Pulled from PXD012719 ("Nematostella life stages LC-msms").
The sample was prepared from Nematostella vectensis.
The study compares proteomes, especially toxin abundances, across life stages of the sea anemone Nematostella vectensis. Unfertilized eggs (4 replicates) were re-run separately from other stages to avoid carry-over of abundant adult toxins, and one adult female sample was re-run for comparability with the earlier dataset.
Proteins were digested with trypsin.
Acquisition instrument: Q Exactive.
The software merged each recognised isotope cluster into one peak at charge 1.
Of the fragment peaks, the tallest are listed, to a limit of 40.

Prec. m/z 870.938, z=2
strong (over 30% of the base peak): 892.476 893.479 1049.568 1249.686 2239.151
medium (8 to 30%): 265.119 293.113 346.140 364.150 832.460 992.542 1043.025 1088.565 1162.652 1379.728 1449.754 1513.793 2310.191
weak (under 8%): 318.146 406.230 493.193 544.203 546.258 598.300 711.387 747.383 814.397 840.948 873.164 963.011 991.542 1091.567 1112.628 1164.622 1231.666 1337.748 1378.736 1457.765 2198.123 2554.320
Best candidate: EYAESLGVPFLETSAK, highly likely, 90%
Modifications: none | Chemical formula: C79H121N17O27 | Monoisotopic mass: 1739.8618 Da | Matched intensity: 18% | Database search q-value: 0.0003 | Protein: Ras-related protein Rab-1A (NEMVEDRAFT_v1g167582, A7S806) | Protein positions: 141-156 | Organism: Nematostella vectensis | Observed mass: 1739.861 Da | Residues whose order the peaks leave open: E1-Y2, S5-G7, P9-E12, T13-K16
Fragment assignments: a2 (265.119) | b2 (293.113) | b3-H2O (346.140) | b3 (364.150) | y4 (406.230) | b4 (493.193) | y8 (892.476) | y9 (991.542) | y12-NH3 (1231.666)